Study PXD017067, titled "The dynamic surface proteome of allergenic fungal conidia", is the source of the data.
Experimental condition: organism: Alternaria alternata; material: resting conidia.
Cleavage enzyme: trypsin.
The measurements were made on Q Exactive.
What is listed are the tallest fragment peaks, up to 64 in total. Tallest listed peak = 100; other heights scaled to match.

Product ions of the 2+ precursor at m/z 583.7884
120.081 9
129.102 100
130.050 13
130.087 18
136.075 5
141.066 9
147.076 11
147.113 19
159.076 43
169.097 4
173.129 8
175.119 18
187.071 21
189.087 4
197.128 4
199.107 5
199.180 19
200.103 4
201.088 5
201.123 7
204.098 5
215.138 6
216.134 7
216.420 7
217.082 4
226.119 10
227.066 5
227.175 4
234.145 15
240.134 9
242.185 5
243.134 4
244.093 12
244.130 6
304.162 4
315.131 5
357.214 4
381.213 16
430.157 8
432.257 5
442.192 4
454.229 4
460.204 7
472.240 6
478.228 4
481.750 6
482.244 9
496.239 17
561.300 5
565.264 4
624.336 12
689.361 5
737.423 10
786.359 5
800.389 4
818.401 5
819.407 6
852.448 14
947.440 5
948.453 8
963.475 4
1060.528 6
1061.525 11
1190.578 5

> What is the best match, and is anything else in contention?
* DAQDLKDFSK, probability 0.99

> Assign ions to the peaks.
147.113,y_1
234.145,y_2
381.213,y_3
496.239,y_4
624.336,y_5
737.423,y_6
852.448,y_7
187.071,b_2
315.131,b_3
430.157,b_4
786.359,b_7
129.102,y_1-H2O
130.087,y_1-NH3
216.134,y_2-H2O
478.228,y_4-H2O
304.162,y_5-NH3^2
963.475,y_8-NH3
481.750,y_8-H2O^2
482.244,y_8-NH3^2
159.076,a_2
357.214,int(DLK)
472.240,int(DLKD)
120.081,immonium F

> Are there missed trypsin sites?
1 altogether: after K6.

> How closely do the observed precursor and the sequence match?
The calculated value is m/z 583.7880, and the resulting error is +0.6 ppm.

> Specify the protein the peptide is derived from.
Nephrocystin 3-like N-terminal domain-containing protein (CC77DRAFT_972484, A0A177D8A3, Alternaria alternata), residues 1896 to 1905 (not unique: other genes encoding it, 1).

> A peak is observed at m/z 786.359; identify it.
m/z 786.359 is b_7: the first 7 residues (DAQDLKD), charge 1+.